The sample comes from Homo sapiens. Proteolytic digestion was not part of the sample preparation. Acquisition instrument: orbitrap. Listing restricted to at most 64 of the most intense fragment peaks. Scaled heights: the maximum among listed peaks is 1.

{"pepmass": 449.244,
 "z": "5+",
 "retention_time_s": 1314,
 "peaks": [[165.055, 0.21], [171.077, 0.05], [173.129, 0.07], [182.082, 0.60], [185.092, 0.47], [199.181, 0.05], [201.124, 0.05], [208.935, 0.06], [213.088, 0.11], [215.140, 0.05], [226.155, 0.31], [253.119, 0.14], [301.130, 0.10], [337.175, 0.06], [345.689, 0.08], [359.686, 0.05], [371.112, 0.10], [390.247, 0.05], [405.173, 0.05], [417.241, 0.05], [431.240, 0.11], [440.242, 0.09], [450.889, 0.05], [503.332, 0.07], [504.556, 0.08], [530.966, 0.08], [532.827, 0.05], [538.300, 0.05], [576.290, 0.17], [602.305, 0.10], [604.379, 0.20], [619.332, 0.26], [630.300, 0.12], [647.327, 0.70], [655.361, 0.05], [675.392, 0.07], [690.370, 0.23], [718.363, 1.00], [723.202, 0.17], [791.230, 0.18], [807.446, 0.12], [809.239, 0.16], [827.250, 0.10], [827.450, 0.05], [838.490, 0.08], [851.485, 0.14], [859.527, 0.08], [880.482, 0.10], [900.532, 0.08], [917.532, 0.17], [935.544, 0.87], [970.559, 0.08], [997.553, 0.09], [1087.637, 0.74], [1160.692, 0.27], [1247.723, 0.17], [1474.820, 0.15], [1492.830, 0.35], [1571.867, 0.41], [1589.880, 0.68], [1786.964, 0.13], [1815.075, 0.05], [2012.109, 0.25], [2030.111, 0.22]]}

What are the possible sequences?
1. DPPKQSPGSTSPKPPHTLSRK, 99%

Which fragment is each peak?
935.544 y8+
1589.880 y15+
185.092 a2+
1571.867 y15-H2O+
1492.830 y14+
226.155 internal-PK
1160.692 y10+
2012.109 y19-H2O+
2030.111 y19+
604.379 y5+
1247.723 y11+
917.532 y8-H2O+
1474.820 y14-H2O+
1786.964 y17-H2O+
213.088 b2+
838.490 y7+
173.129 internal-LS-CO
503.332 y4+
538.300 internal-PPKQS
390.247 y3+
215.140 internal-TL
201.124 internal-LS

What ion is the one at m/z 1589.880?
That's y15+ at m/z 1589.880, in other words the last 15 residues (PGSTSPKPPHTLSRK), charge 1+.

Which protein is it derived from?
Ribosomal RNA-processing protein 8 (RRP8, O43159), residues 166 to 186.

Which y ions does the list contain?
y3, y4, y5, y7, y8, y10, y11, y14, y15 and y19.